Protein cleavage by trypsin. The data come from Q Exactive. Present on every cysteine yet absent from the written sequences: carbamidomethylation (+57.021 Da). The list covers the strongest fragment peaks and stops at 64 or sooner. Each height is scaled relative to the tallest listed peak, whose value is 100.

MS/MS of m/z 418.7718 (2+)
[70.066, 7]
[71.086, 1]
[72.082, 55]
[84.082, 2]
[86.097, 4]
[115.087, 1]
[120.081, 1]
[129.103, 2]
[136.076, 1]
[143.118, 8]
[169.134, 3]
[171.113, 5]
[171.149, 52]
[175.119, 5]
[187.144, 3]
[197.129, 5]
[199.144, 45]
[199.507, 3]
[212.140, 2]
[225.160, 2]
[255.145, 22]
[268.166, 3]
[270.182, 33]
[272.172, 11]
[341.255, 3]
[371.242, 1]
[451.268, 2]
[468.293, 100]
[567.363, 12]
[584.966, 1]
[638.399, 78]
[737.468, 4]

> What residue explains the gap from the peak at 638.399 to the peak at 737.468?
The difference is 99.069, which corresponds to valine (V), residue mass 99.068.

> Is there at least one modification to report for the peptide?
Modifications to report: none.

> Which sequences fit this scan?
VVAVPVPR
Confidence in the match: near certain, 99%
Other possibilities: none in contention

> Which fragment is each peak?
y_1 (175.119); y_2 (272.172); y_3 (371.242); y_4 (468.293); y_5 (567.363); y_6 (638.399); y_7 (737.468); b_2 (199.144); b_3 (270.182); y_2-NH3 (255.145); y_4-NH3 (451.268); a_2 (171.149); int VA-CO (143.118); int VP-CO (169.134); int VA (171.113); int VP (197.129); int AVP (268.166); Imm-P (70.066); Imm-V (72.082)

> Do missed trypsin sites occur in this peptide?
Count: 0.

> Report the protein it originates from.
CoA transferase subunit A (FUT82_03415, A0AAE6M768, Treponema phagedenis), residues 166 to 173 (not unique: other genes encoding it, 1).